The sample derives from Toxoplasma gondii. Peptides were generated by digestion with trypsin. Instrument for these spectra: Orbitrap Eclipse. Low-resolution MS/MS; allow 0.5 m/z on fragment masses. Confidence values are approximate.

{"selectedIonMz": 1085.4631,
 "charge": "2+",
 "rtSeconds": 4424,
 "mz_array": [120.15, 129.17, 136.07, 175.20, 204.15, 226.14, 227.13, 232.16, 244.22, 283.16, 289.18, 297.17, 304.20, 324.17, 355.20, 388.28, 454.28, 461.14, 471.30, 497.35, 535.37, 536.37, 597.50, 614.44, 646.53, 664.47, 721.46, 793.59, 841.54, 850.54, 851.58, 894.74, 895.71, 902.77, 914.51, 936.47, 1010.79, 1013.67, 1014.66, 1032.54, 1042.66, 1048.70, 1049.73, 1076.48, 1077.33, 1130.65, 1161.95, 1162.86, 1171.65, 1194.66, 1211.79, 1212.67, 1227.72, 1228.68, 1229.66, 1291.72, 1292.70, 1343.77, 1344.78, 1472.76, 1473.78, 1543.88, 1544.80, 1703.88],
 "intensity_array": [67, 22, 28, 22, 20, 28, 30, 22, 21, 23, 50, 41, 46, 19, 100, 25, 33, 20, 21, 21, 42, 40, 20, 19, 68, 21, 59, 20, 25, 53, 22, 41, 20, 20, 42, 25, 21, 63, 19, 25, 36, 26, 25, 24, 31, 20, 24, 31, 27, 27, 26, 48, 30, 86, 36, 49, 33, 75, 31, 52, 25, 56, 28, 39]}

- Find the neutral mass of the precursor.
  Evaluating 2 × (m/z − 1.00728) gives 2168.912 Da.

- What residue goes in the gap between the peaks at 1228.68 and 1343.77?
  The two peaks differ by 115.09; this matches aspartate (D), residue mass 115.03.

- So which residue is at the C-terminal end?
  R, arginine.

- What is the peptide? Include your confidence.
  GVFYC(cam)AEDGSAYEGEFVGGR, 99%

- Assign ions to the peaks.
  175.20	y1
232.16	y2
289.18	y3
388.28	y4
535.37	y5
664.47	y6
721.46	y7
850.54	y8
1013.67	y9
1171.65	y11
1228.68	y12
1343.77	y13
1472.76	y14
1543.88	y15
1703.88	y16
304.20	b3
1211.79	y12-NH3
129.17	a2
914.51	a8
1076.48	p-H2O^2
120.15	Imm-F
136.07	Imm-Y
851.58	y8 13C
1014.66	y9 13C
1229.66	y12 13C
1344.78	y13 13C
1473.78	y14 13C
1544.80	y15 13C

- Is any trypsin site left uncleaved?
  None present.

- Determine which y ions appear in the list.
  y1, y2, y3, y4, y5, y6, y7, y8, y9, y11, y12, y13, y14, y15 and y16.